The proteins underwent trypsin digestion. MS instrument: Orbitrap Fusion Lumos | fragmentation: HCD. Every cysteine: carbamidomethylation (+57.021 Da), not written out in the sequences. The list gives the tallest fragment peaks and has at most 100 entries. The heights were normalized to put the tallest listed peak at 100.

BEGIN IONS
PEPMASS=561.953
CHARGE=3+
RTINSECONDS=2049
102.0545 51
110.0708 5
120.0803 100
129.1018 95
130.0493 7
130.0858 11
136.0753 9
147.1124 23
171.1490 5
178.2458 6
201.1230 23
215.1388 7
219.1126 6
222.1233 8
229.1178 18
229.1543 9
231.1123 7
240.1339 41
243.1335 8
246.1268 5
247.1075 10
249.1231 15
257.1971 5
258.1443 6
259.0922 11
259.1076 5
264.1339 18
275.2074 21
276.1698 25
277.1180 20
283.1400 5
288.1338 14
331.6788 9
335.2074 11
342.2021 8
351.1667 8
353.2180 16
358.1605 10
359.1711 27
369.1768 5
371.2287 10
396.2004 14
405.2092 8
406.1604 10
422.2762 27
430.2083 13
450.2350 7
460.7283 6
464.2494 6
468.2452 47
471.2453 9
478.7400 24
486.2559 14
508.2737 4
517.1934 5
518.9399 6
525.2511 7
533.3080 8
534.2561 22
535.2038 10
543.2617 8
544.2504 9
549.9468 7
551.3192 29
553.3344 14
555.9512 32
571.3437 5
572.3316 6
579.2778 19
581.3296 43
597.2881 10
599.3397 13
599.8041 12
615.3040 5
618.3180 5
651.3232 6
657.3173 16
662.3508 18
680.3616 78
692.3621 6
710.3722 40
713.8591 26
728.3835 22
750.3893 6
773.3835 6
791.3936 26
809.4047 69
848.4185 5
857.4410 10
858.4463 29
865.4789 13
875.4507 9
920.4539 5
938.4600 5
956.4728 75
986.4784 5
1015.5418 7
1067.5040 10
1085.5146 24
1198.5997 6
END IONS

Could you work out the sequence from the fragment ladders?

The precursor has m/z 561.953 and charge 3+, which gives a neutral mass of 1682.837 Da.

y ions read from the C-terminal end; the starting point is water plus a proton (19.018):
y1 147.1124: +128.0946 = K
y2 275.2074: +128.0950 = K
y3 422.2762: +147.0688 = F
y4 551.3192: +129.0430 = E
y5 680.3616: +129.0424 = E
y6 809.4047: +129.0431 = E
y7 956.4728: +147.0681 = F
y8 1085.5146: +129.0418 = E
y9 1198.5997: +113.0851 = L/I
Remainder from the last y ion to MH+: 485.24 = a stretch that the mass alone does not identify

b series (read from the N-terminus; start 1.007, a proton):
b2 258.1443: +257.1370 = a mass that would fit E + K, or R + T
b3 371.2287: +113.0844 = L/I
b4 486.2559: +115.0272 = D
b5 599.3397: +113.0838 = L/I
b6 728.3835: +129.0438 = E
b7 875.4507: +147.0672 = F

Combined: [257.1370 Da]LDLEFEEEFKK. These steps give only the mass of each gap. I and L are not distinguished.

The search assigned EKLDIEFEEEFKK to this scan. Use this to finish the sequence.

Gap 257.1370 -> EK (257.138)
The whole peptide comes to 1682.840 Da, against 1682.837 measured.

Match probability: 0.99
Marked peaks:
147.11  y1
275.21  y2
422.28  y3
551.32  y4
680.36  y5
809.40  y6
405.21  y6++
956.47  y7
478.74  y7++
1085.51  y8
543.26  y8++
1198.60  y9
599.80  y9++
657.32  y10++
713.86  y11++
518.94  y12+++
258.14  b2
371.23  b3
486.26  b4
599.34  b5
728.38  b6
875.45  b7
129.10  y1-H2O
130.09  y1-NH3
257.20  y2-H2O
533.31  y4-H2O
662.35  y5-H2O
331.68  y5-H2O++
791.39  y6-H2O
396.20  y6-H2O++
938.46  y7-H2O
1067.50  y8-H2O
534.26  y8-H2O++
240.13  b2-H2O
353.22  b3-H2O
468.25  b4-H2O
581.33  b5-H2O
710.37  b6-H2O
857.44  b7-H2O
986.48  b8-H2O
102.05  a1
571.34  a5
555.95  precursor-H2O+++
201.12  int(LD-CO)
215.14  int(IE-CO)
229.12  int(LD)
243.13  int(IE)
249.12  int(EF-CO)
259.09  int(EE)
259.11  int(EF-H2O)
276.17  int(FK)
277.12  int(EF)
342.20  int(LDI)
358.16  int(DIE)
406.16  int(EFE)
471.25  int(LDIE)
535.20  int(EFEE)
120.08  immonium F